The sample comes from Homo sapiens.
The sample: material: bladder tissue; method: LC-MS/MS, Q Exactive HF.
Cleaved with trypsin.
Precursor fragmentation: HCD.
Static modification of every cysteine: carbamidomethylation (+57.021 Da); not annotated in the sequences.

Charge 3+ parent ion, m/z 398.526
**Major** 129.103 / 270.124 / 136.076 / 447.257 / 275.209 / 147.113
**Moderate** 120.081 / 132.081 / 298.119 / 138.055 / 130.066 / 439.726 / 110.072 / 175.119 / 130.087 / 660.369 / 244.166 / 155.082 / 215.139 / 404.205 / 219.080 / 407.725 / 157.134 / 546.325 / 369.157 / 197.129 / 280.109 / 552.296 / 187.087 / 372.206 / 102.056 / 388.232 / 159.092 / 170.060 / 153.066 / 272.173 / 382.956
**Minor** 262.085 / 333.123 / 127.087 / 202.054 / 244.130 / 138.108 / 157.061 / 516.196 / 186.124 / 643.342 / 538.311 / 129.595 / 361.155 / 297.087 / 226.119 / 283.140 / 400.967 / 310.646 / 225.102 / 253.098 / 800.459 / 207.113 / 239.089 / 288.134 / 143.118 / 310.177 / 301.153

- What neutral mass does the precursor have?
  The neutral mass is 1192.556 Da, from (m/z − 1.00728) × 3.

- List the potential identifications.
  EWAM[+15.9949]NVGDKK (0.99)

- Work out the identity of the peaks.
  a1 (102.056), y1-H2O (129.103), y2-NH3^2+ (129.595), y1-NH3 (130.087), y2^2+ (138.108), y1 (147.113), Imm-W (159.092), y2 (275.209), a2 (288.134), b2-H2O (298.119), int GDK (301.153), int AM[+15.9949]N (333.123), int M[+15.9949]NV (361.155), b3-H2O (369.157), y7-CH4SO^2+ (372.206), y7^2+ (404.205), y8-CH4SO^2+ (407.725), y8^2+ (439.726), y4 (447.257), b4-H2O (516.196), y5 (546.325), y6-NH3 (643.342), y6 (660.369)

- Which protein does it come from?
  Catechol O-methyltransferase (COMT, P21964), residues 87 to 96.